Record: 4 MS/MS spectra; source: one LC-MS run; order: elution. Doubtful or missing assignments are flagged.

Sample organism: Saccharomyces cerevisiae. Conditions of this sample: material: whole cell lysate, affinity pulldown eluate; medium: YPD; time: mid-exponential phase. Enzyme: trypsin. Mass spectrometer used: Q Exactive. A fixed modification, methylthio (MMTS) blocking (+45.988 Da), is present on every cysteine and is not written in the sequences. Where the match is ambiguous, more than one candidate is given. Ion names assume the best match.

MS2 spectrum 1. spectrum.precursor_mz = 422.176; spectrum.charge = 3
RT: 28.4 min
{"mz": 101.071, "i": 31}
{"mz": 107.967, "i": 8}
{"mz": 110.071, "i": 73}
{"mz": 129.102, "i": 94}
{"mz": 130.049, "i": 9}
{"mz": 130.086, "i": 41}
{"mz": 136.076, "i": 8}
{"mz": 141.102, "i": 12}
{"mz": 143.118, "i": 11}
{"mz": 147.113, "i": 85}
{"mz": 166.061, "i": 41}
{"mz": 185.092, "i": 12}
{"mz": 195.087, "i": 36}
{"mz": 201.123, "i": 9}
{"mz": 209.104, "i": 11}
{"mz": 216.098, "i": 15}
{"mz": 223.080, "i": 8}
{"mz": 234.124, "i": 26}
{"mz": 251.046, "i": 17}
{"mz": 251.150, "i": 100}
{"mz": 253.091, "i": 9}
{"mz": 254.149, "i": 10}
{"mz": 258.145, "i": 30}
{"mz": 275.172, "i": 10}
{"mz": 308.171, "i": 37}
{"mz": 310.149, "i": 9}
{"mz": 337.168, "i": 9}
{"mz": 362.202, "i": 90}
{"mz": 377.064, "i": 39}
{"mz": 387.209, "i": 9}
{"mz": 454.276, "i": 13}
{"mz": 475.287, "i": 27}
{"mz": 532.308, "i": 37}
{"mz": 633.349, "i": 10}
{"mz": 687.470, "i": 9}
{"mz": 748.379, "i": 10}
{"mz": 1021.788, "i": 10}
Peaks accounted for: none
Proposed peptide: no reliable match
Observed mass: 1263.506 Da

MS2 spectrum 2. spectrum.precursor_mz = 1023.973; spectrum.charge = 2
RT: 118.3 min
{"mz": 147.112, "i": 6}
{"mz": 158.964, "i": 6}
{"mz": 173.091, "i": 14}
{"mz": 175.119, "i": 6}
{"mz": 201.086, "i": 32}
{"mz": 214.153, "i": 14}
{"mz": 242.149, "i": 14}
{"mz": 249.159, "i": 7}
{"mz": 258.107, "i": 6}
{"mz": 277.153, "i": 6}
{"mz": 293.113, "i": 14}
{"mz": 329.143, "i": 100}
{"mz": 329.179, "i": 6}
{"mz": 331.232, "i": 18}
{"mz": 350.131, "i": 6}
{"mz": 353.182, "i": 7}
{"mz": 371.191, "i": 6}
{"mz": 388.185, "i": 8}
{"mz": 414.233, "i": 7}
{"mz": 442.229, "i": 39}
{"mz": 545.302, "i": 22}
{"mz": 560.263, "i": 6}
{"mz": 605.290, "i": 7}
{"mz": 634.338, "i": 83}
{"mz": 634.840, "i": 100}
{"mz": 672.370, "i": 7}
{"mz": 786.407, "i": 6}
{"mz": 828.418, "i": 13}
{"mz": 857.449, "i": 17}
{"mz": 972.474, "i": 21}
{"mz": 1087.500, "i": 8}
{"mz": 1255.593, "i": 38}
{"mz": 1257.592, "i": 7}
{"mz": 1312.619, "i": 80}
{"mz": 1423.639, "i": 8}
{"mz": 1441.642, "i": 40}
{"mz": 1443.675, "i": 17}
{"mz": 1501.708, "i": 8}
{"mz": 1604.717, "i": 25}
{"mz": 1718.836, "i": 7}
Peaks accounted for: none
Proposed peptide: unassigned
Observed mass: 2045.931 Da

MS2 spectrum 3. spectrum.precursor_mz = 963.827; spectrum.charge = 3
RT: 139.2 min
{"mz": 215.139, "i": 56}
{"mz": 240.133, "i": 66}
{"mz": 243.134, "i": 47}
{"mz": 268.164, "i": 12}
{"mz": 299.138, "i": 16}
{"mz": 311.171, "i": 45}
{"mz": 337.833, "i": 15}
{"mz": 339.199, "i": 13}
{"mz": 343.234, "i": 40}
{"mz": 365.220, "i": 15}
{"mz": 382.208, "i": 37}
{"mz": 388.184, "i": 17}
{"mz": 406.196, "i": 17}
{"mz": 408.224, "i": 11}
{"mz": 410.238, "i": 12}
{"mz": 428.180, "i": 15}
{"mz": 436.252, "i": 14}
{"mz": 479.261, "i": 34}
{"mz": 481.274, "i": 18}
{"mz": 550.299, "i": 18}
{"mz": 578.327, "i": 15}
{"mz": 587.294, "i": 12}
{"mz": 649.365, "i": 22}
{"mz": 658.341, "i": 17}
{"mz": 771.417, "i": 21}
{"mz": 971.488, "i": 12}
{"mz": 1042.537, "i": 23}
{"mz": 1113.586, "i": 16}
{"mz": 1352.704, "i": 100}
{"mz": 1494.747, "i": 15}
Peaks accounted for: none
Proposed peptide: unassigned
Observed mass: 2888.459 Da

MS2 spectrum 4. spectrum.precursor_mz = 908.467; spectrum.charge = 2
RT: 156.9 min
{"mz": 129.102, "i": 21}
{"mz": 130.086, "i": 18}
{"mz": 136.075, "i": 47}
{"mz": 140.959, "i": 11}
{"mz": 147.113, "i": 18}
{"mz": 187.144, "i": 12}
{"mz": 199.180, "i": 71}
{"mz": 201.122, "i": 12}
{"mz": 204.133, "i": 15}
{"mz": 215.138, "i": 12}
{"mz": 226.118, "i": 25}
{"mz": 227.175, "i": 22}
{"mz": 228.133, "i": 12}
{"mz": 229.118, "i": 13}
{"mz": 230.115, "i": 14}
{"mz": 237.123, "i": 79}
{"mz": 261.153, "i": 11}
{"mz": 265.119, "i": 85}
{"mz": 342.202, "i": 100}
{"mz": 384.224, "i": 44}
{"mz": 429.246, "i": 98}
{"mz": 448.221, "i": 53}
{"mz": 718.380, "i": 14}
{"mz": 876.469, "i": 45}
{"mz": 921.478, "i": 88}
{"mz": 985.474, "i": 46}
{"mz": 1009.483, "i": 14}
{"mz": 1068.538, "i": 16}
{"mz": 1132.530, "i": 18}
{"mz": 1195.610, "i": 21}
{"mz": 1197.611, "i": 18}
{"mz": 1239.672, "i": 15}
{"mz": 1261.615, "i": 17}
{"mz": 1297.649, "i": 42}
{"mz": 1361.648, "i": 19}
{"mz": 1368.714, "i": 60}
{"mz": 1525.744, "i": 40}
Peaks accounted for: none
Proposed peptide: no peptide assigned
Observed mass: 1814.919 Da